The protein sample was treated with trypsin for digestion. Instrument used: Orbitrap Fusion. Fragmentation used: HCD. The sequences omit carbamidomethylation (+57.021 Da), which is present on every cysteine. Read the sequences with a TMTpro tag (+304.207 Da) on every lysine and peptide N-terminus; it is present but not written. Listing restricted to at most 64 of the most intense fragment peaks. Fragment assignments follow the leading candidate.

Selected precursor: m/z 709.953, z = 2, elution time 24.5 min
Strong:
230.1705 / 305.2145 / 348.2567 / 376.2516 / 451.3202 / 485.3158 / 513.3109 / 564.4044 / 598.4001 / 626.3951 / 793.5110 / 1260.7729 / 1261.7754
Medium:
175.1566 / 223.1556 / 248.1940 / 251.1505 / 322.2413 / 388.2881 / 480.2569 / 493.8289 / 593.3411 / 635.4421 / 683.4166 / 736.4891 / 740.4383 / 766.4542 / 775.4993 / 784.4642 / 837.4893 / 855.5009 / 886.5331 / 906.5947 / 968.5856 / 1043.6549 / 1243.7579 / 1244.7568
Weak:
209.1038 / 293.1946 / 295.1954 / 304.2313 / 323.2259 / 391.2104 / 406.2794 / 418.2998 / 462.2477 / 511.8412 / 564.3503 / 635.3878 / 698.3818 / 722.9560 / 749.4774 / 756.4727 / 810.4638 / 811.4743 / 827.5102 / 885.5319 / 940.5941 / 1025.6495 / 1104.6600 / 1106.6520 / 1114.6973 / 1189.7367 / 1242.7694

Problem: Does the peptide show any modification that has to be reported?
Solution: None to report.

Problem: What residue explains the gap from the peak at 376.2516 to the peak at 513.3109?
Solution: That is a gap of 137.0593, so it matches histidine (H) (residue mass 137.0589).

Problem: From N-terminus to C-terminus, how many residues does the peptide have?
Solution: Peptide length = 8 residues.

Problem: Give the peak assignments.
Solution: 451.3202 [y1 +K], 564.4044 [y2 +L], 635.4421 [y3 +A], 736.4891 [y4 +T], 793.5110 [y5 +G], 906.5947 [y6 +L], 1043.6549 [y7 +H], 376.2516 [b1 +A], 513.3109 [b2 +H], 626.3951 [b3 +L], 683.4166 [b4 +G], 784.4642 [b5 +T], 855.5009 [b6 +A], 968.5856 [b7 +L], 775.4993 [y5-H2O], 1025.6495 [y7-H2O], 766.4542 [b5-H2O], 837.4893 [b6-H2O], 348.2567 [a1], 485.3158 [a2], 598.4001 [a3], 756.4727 [a5], 827.5102 [a6], 940.5941 [a7], 223.1556 [internal HL-CO], 251.1505 [internal HL], 305.2145 [whole tag]

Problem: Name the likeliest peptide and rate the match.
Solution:
1. AHLGTALK (99%)

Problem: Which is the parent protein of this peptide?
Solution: Small ribosomal subunit protein uS12 (Rps23, P62268), residues 30 to 37; the same sequence is also encoded elsewhere (other genes: 2).